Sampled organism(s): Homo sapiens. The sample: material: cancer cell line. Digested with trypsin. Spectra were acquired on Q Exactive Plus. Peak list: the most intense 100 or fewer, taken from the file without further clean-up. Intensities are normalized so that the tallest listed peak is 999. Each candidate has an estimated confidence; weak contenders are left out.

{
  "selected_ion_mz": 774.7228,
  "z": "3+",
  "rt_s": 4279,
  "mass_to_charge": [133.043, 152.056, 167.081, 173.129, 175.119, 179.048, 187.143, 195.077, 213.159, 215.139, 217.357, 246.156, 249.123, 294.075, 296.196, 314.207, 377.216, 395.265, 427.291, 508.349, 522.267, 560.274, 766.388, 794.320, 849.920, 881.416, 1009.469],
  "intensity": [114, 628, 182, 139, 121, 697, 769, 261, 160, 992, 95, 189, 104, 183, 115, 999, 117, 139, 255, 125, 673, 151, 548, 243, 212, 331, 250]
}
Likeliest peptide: TIVLVPS[+79.9663]PLGQQQDMIFEAR
Confidence: 0.99
Also possible: n/a
Monoisotopic mass: 2321.1491 Da
Mass error: -1.1 ppm
Backbone bonds with an ion: 9 of 19
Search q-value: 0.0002
Order not fixed by the main ion series: T1-I2, V5-Q12, M15-I16, F17-E18
Ion assignments:
y1	175.119
a2	187.143
int(IV)	213.159
b2	215.139
y2	246.156
b3-H2O	296.196
b3	314.207
b4	427.291
b5-H2O	508.349
y4	522.267
y6	766.388
y15-H3PO4++	849.920
y7	881.416
y8	1009.469